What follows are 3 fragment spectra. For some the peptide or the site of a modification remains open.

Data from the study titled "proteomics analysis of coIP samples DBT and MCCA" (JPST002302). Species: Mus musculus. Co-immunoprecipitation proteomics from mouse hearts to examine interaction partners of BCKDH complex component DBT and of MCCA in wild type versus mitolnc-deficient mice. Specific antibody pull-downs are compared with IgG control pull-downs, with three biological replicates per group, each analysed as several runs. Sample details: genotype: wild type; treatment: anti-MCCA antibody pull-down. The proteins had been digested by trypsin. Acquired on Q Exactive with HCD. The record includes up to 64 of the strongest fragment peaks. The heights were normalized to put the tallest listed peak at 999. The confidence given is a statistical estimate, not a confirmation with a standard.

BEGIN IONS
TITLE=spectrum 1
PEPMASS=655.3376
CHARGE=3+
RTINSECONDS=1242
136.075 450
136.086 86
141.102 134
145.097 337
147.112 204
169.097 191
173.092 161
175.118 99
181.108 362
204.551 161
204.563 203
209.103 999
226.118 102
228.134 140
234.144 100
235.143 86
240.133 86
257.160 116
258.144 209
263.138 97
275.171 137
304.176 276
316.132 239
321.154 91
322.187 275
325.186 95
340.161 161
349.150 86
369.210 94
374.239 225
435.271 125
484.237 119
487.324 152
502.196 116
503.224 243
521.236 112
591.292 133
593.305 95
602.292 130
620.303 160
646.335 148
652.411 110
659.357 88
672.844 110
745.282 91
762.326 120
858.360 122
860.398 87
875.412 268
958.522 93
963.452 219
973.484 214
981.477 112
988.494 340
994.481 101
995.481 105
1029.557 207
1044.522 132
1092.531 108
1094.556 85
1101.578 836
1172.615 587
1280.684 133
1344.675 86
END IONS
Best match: TAGGAYVPAM(ox)ADENIIVQK - medium, 80%; TAGGAYVP(ox)AMADENIIVQK - very low, 10%
Species: Mus musculus
Ion assignments (first sequence): 136.075 (imm(Y)) | 145.097 (a2) | 147.112 (y1) | 173.092 (b2) | 257.160 (y2-H2O) | 258.144 (y2-NH3) | 275.171 (y2) | 316.132 (internal PAM(ox)) | 340.161 (b5-H2O) | 349.150 (internal GGAY) | 374.239 (y3) | 487.324 (y4) | 502.196 (internal PAM(ox)AD) | 503.224 (b6-H2O) | 521.236 (b6) | 602.292 (b7-H2O) | 620.303 (b7) | 672.844 (y12++) | 958.522 (y8) | 1029.557 (y9) | 1280.684 (y12-CH4SO) | 1344.675 (y12)

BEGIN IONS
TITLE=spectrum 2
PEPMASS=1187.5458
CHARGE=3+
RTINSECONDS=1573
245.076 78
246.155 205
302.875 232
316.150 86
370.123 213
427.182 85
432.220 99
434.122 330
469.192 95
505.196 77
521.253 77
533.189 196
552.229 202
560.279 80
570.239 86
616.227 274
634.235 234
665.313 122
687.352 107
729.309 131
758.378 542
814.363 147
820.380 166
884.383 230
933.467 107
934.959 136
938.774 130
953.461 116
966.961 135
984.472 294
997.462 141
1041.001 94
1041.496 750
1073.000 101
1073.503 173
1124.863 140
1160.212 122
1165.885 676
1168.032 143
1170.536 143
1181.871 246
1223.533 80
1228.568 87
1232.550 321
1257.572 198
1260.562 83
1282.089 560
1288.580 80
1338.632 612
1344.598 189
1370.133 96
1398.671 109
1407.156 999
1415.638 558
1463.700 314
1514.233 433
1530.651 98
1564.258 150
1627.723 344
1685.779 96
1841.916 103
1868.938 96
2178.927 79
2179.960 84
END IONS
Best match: (carb)-M(ox)EDVTLHIVERPYSGFPDASSEGPEPTQGEAR - low, 40%
Ion assignments: 245.076 (internal ED) | 246.155 (y2) | 316.150 (internal DVT) | 432.220 (y4) | 521.253 (y10++) | 560.279 (y5) | 758.378 (y7) | 814.363 (y16++) | 984.472 (y9) | 1041.496 (y10) | 1073.503 (b18++) | 1168.032 (y22++) | 1170.536 (y11) | 1181.871 (prec-NH3+++) | 1223.533 (y23-H2O++) | 1232.550 (y23++) | 1257.572 (y12) | 1260.562 (b22++) | 1282.089 (y24++) | 1338.632 (y25++) | 1344.598 (y13) | 1407.156 (y26++) | 1415.638 (y14) | 1463.700 (y27++) | 1514.233 (y28++) | 1530.651 (y15) | 1627.723 (y16) | 1685.779 (y31++) | 2178.927 (y21)

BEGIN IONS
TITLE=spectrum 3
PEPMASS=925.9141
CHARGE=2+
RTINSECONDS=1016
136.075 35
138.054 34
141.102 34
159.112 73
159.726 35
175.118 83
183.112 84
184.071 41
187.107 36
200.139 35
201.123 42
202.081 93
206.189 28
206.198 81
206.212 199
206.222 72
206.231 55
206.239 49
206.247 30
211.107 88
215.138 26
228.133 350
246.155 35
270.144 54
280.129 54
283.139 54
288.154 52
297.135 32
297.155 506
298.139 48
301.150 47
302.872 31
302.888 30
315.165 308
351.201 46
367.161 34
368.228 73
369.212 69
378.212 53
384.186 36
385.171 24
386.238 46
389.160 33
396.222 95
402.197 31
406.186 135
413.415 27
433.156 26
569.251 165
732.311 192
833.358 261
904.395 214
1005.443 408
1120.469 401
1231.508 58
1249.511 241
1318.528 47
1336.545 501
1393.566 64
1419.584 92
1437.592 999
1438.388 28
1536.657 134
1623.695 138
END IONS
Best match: LNSVTSEDTATYYC(cam)AR - medium, 75%
Ion assignments: 136.075 (imm(Y)) | 159.112 (internal SV-CO) | 175.118 (y1) | 183.112 (internal VT-H2O) | 184.071 (internal NS-H2O) | 187.107 (internal SV) | 200.139 (a2) | 201.123 (internal VT) | 202.081 (internal NS) | 211.107 (b2-NH3) | 228.133 (b2) | 246.155 (y2) | 270.144 (internal SVT-H2O) | 283.139 (internal NSV-H2O) | 288.154 (internal SVT) | 297.155 (b3-H2O) | 298.139 (b3-NH3) | 301.150 (internal NSV) | 315.165 (b3) | 389.160 (y3-NH3) | 396.222 (b4-H2O) | 402.197 (internal NSVT) | 406.186 (y3) | 433.156 (internal TSED) | 569.251 (y4) | 732.311 (y5) | 833.358 (y6) | 904.395 (y7) | 1005.443 (y8) | 1120.469 (y9) | 1231.508 (y10-H2O) | 1249.511 (y10) | 1318.528 (y11-H2O) | 1336.545 (y11) | 1419.584 (y12-H2O) | 1437.592 (y12) | 1536.657 (y13) | 1623.695 (y14)